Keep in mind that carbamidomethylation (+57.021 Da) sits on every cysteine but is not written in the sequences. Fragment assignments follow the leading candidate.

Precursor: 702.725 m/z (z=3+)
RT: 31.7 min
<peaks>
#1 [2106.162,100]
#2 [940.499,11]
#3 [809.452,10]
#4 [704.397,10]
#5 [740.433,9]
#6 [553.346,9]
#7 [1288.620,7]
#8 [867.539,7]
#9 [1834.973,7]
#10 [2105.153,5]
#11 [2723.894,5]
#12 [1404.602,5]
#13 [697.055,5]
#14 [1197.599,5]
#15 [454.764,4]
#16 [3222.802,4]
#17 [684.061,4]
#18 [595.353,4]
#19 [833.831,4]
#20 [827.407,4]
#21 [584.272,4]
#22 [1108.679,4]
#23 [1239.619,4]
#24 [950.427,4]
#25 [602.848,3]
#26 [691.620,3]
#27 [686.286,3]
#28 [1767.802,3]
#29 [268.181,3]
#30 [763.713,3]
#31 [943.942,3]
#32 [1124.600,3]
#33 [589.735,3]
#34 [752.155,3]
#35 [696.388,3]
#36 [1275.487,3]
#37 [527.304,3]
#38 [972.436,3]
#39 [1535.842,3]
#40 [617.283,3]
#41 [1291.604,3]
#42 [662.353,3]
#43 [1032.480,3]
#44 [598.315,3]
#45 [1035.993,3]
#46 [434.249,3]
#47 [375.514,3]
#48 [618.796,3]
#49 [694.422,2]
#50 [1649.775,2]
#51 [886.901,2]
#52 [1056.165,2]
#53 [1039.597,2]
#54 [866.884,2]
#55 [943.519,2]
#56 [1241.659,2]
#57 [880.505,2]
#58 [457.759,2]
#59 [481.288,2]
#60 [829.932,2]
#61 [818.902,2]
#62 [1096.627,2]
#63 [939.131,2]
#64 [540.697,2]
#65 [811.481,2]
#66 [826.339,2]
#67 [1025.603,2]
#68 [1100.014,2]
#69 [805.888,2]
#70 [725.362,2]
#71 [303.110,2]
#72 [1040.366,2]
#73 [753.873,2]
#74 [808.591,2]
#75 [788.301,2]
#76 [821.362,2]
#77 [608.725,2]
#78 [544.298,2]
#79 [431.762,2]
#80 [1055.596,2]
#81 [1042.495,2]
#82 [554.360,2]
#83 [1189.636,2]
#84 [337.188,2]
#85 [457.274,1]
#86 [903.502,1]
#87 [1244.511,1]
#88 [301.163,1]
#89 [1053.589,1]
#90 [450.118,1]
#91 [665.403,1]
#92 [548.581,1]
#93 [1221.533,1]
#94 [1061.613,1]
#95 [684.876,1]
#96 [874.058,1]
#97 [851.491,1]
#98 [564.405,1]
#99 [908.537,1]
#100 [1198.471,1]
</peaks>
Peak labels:
| m/z | ion |
|---|---|
| 553.346 | y5 |
| 903.502 | y16++ |
| 301.163 | b3 +GSR |
| 827.407 | b8 |
| 940.499 | b9 +L |
| 1053.589 | b10 +I |
| 527.304 | b10++ |
| 1124.600 | b11 +A |
| 1834.973 | b17 |
| 1535.842 | b14-H2O |
| 1096.627 | a11 |
| 697.055 | p-NH3+++ |
| 2106.162 | p |
Sequences that fit:
1. GSRPQGPFLIADKWPALPR, probable
Mods: none; Formula: C98H152N28O24; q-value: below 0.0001; Protein's organism: Homo sapiens; Observed mass: 2105.153 Da; Order not shown by the fragments: G1-R3, P4-F8, D12-W14, P15-L17, P18-R19

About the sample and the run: Taxonomy: Homo sapiens. The digesting enzyme was trypsin. The measurements were made on maXis.